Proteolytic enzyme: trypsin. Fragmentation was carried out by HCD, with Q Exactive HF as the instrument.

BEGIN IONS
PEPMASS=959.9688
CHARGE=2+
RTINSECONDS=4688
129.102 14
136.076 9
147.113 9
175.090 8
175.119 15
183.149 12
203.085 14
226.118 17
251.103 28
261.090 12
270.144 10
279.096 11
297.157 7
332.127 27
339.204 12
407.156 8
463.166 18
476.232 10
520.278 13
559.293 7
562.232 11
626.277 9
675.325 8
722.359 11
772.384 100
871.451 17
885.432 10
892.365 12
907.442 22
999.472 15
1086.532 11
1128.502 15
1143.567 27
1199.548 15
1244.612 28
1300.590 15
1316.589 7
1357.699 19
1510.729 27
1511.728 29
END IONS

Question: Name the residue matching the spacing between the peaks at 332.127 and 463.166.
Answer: The gap amounts to 131.039; the matching residue is methionine (M) at residue mass 131.040.

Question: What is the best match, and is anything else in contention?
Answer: AMEMVLTGSQVPAQEAEK
Reliability: 99%
Runners-up: none

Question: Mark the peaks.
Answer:
mz,ion
129.102,y1-H2O
147.113,y1
175.090,a2
203.085,b2
261.090,internal ME
297.157,internal PAQ
332.127,b3
463.166,b4
476.232,y4
562.232,b5
626.277,internal PAQEAE
675.325,b6
772.384,y7
871.451,y8
1086.532,y10
1143.567,y11
1244.612,b12
1357.699,y13

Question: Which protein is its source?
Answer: Probable enoyl-CoA hydratase, mitochondrial (GEV33_011823, A0A8J6HAW5), residues 512 to 529.

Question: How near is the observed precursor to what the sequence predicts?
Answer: The calculated m/z comes out at 959.9661, for an error of +2.8 ppm.